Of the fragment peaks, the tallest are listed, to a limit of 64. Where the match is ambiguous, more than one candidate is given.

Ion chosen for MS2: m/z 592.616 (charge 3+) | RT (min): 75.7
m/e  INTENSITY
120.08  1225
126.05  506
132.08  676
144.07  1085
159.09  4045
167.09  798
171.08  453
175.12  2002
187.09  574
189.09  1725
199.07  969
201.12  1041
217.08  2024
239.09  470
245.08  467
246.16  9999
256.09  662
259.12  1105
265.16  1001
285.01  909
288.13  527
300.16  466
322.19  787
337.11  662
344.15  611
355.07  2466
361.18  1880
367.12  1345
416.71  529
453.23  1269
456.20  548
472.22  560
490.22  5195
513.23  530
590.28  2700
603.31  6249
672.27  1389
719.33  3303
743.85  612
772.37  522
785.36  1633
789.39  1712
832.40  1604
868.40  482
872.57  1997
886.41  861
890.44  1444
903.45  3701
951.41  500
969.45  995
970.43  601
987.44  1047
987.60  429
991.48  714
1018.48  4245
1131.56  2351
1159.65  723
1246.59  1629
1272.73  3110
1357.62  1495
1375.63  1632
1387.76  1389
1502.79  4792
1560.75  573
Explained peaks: 175.12 (y(1)), 246.16 (y(2)), 361.18 (y(3)), 490.22 (y(4)), 603.31 (y(5)), 789.39 (y(6)), 890.44 (y(7)), 991.48 (y(8)), 217.08 (b(2)), 672.27 (b(5)), 785.36 (b(6)), 886.41 (b(7)), 987.44 (b(8)), 472.22 (y(4)-H2O), 199.07 (b(2)-H2O), 868.40 (b(7)-H2O), 969.45 (b(8)-H2O), 970.43 (b(8)-NH3), 189.09 (a(2)), 245.08 (internal-ED), 288.13 (internal-TW), 456.20 (internal-FNH[Carbamidomethyl]), 120.08 (immonium F), 159.09 (immonium W)
Likeliest peptide: DTFNH[Carbamidomethyl]LTTWLEDAR
Confidence: 70%
Precursor neutral mass: 1774.826 Da

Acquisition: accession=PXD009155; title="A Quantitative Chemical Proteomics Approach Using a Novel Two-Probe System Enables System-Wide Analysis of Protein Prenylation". The study's record names Homo sapiens and Mus musculus. The proteins were cleaved with trypsin. Instrument: Q Exactive.